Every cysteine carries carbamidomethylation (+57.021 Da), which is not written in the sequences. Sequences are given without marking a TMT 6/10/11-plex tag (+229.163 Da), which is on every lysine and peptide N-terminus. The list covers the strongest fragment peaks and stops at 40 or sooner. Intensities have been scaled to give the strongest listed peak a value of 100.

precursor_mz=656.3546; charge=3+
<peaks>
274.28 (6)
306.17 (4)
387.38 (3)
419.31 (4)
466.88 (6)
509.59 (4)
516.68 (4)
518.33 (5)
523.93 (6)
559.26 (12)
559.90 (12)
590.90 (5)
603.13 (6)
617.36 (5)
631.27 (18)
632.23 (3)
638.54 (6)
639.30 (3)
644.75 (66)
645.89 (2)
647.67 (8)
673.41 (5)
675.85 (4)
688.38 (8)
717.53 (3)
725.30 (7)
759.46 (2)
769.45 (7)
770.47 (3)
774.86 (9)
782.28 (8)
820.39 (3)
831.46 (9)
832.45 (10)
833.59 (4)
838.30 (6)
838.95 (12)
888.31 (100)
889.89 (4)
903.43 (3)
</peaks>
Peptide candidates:
  ADGTVFTEGTAAVVLMR 90%
PTMs: only the fixed ones
Elemental formula: C83[13C]4H144N21[15N]O27S
Share of listed intensity explained: 47%
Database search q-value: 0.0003
Source protein: Phthiocerol synthesis polyketide synthase type I PpsE (PAPYR_3712, A0ABQ8ULC0)
Position in protein: 740-756
Species: Paratrimastix pyriformis
Neutral mass: 1966.042 Da
Order taken from the database: A1-V5, E8-T10, M16-R17
Explained peaks: y2 +MR (306.17), y3 +L (419.31), y4 +V (518.33), y5 +V (617.36), y6 +A (688.38), y7 +A (759.46), y10²⁺ +EGT (523.93), b5 (673.41), b6 +F (820.39), b12²⁺ (675.85), b14²⁺ +VV (774.86), b15²⁺ +L (831.46), b7-H2O (903.43), b11-H2O²⁺ (631.27), b16-H2O²⁺ (888.31)

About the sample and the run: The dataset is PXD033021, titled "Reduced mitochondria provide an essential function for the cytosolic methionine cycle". Taxon: Paratrimastix pyriformis. The sample: material: cells; tmt channels: differential centrifugation subcellular fractions (LOPIT). Peptides were produced with trypsin as the protease. Note that the data were acquired on Orbitrap Fusion with CID fragmentation. Fragment masses are of low resolution, good to about 0.5 m/z.